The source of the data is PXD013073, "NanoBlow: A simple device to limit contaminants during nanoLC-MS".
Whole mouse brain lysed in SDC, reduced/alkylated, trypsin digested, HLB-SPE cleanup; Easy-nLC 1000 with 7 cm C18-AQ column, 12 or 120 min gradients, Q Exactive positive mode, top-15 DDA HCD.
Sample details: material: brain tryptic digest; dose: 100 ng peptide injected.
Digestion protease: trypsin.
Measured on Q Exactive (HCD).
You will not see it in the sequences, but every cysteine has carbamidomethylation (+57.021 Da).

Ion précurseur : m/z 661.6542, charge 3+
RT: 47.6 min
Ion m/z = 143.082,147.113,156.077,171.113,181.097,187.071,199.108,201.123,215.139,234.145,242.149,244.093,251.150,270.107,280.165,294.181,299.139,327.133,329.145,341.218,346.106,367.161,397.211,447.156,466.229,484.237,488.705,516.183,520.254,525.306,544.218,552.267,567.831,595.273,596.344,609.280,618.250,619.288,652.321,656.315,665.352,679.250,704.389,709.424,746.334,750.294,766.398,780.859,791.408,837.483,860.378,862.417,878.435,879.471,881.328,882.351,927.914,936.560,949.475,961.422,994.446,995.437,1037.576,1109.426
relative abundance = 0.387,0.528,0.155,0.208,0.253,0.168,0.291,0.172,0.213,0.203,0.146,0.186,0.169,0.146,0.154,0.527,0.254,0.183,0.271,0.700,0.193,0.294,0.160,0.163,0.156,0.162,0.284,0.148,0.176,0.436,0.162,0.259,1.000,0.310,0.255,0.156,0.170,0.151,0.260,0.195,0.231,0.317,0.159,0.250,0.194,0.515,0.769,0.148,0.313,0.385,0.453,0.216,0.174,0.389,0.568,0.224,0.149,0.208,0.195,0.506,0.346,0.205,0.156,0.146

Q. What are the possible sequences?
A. KMDQDKDDQITLEEFK
ID confidence: 99%

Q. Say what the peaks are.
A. 147.113 = y1, 294.181 = y2, 488.705 = b8++, 544.218 = b9-NH3++, 552.267 = y4, 609.280 = b10++, 618.250 = b5, 665.352 = y5, 766.398 = y6, 780.859 = b13++, 862.417 = y14++, 879.471 = y7, 927.914 = y15++

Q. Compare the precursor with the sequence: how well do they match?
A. The theoretical m/z is 661.6507, which gives an error of +5.3 ppm.

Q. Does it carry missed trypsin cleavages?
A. 2 left uncut: after K1 and K6.

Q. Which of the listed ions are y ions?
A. y1, y2, y4, y5, y6, y7, y14 and y15.

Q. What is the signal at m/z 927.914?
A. m/z 927.914 is labelled y15++, which refers to the last 15 residues (MDQDKDDQITLEEFK), charge 2+.